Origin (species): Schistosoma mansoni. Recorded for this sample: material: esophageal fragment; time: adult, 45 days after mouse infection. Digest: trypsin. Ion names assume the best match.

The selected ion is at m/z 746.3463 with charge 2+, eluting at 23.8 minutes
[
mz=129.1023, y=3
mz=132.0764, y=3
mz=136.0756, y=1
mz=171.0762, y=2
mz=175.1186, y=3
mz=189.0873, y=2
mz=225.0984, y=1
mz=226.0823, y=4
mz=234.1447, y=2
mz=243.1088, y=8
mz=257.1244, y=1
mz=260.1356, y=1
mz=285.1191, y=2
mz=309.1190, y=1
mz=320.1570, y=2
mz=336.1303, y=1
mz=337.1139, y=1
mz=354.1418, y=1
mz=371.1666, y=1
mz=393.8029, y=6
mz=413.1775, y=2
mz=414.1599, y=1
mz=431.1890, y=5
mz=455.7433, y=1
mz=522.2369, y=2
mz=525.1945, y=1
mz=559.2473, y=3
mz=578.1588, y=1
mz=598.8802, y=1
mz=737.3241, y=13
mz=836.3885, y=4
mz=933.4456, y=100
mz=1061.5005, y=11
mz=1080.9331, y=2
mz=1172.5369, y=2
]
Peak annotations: 175.1186 y1 +R | 522.2369 y4 +EMS | 737.3241 y6 +SQ | 836.3885 y7 +V | 933.4456 y8 +P | 1061.5005 y9 +Q | 189.0873 b2 +ST | 431.1890 b4 +NQ | 559.2473 b5 +Q | 1172.5369 y10-NH3 | 171.0762 b2-H2O | 285.1191 b3-H2O | 413.1775 b4-H2O | 414.1599 b4-NH3 | 243.1088 int NQ | 257.1244 int QQ | 371.1666 int NQQ
Candidates:
1. STNQQPVSQEMSR, secure
Calculated monoisotopic mass: 1490.6784 Da
Bond coverage: 7 of 12
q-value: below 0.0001
From protein: type I protein arginine methyltransferase (A0A5K4FBJ5)
Species: Schistosoma mansoni
Neutral mass: 1490.678 Da
Order not shown by the fragments: S1-T2, N3-Q4, S8-Q9, E10-S12